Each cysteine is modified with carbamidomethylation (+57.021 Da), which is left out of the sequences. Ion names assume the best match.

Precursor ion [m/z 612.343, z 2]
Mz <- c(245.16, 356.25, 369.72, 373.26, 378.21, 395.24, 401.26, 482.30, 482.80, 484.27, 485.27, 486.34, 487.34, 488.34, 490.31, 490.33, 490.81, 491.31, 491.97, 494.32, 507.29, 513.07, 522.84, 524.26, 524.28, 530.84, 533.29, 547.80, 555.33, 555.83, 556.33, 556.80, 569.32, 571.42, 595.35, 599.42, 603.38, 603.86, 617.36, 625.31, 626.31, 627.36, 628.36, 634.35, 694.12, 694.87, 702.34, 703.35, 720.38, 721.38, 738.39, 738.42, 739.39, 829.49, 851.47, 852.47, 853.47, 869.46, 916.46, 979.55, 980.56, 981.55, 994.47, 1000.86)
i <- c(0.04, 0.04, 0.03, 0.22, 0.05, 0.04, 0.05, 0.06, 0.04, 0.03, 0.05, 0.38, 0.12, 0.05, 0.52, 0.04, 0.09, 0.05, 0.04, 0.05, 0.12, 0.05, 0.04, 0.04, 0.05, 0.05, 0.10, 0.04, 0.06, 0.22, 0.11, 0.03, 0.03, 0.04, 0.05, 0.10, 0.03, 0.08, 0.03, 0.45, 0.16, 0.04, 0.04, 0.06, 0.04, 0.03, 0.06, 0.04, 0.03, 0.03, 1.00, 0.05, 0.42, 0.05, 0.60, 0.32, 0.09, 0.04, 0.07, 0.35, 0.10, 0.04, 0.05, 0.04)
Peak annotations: 395.24 = y3 | 524.28 = y4 | 625.31 = y5 | 738.39 = y6 | 369.72 = y6++ | 851.47 = y7 | 979.55 = y8 | 490.31 = y8++ | 555.83 = y9++ | 245.16 = b2 | 373.26 = b3 | 486.34 = b4 | 599.42 = b5 | 829.49 = b7 | 378.21 = y3-NH3 | 507.29 = y4-NH3 | 720.38 = y6-H2O | 721.38 = y6-NH3 | 356.25 = b3-NH3 | 571.42 = a5 | 603.38 = prec-H2O++ | 487.34 = b4 13C | 626.31 = y5 13C | 852.47 = y7 13C | 980.56 = y8 13C
Putative peptide: LMKILTERGY 99%
Chemical formula: C55H94N14O15S
Theoretical neutral mass: 1222.6744 Da
Matched intensity: 68%
Bond coverage: 7 of 9
Observed mass: 1222.671 Da
Order not fixed by the main ion series: R8-Y10

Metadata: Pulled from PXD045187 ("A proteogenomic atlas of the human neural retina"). Taxonomy: Homo sapiens. Experimental condition: material: neural retina; clinical group: healthy (no visual impairment). The protein sample was treated with chymotrypsin for digestion. Measurements were performed with timsTOF Pro 2 as the instrument. Expect fragment mass errors of up to 0.5 m/z.